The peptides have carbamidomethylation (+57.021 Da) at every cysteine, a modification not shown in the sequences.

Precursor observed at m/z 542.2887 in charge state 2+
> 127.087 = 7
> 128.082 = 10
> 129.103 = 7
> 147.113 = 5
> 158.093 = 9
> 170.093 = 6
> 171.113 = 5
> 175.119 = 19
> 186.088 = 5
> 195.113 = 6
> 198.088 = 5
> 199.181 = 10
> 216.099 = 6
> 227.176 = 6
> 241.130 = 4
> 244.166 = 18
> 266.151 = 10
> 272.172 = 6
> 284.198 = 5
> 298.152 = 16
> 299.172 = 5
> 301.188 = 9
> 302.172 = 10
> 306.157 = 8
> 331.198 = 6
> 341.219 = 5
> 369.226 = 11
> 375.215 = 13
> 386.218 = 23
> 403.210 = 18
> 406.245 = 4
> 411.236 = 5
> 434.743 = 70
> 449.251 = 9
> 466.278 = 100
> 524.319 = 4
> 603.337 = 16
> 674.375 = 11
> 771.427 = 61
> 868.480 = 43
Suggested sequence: [+43.0058]-ATPPAHPPPR, 0.99
Theoretical neutral mass: 1082.5621 Da
Precursor mass error: +0.7 ppm
Explained intensity: 74%
Cleavages seen: 8 of 9
Protein: Alpha-tubulin N-acetyltransferase 1 (ATAT1, Q5SQI0)
Position in protein: 260-269
Organism: Homo sapiens
Neutral mass: 1082.563 Da
Ions assigned: 158.093 y1-17, 175.119 y1, 195.113 PP internal, 198.088 b2-18, 216.099 b2, 266.151 PPA internal, 272.172 y2, 302.172 y5^2, 306.157 PAH internal, 369.226 y3, 386.218 y7^2, 403.210 PPAH internal, 434.743 y8^2, 449.251 y4-17, 466.278 y4, 603.337 y5, 674.375 y6, 771.427 y7, 868.480 y8

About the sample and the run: Organism(s): Homo sapiens. Sample conditions: clinical group: histologically normal; time: fetal; material: brain; extract: basic reversed-phase peptide fractionation; method: basic reversed-phase fractionation, LTQ Orbitrap Elite; fraction: 07. Digestion protease: trypsin. The experiment used HCD for fragmentation.